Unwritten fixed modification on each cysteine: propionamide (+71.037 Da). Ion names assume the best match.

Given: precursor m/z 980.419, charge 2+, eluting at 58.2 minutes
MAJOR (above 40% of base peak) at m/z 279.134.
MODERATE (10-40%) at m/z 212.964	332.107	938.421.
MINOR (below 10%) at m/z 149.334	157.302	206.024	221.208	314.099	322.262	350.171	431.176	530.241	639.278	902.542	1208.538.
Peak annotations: y2+ = 279.134 | b3-H2O+ = 314.099 | b3+ = 332.107 | y3+ = 350.171 | b4+ = 431.176 | b5+ = 530.241
Best candidate: DSEVVLCGGTESM[Oxidation]SQAPY
Posterior probability: 90%
Mods: oxidation on M13
Molecular formula: C80H126N20O33S2
Calculated monoisotopic mass: 1958.8238 Da
Intensity explained: 64%
Cleavages seen: 5 of 17
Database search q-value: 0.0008
Taxon: Bos taurus
Specificity: one end was not made by the enzyme
Residues whose order the peaks leave open: D1-E3, L6-Q15, P17-Y18

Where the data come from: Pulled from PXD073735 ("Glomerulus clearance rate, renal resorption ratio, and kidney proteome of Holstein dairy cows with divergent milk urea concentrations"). The sample derives from Bos taurus. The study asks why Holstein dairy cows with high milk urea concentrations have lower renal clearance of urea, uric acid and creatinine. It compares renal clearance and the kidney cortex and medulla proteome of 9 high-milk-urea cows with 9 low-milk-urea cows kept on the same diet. Sample conditions: strain: German Holstein; material: kidney cortex and medulla; medium: total mixed ration, 15% crude protein. The peptides result from digestion with trypsin. Instrument = Q Exactive HF.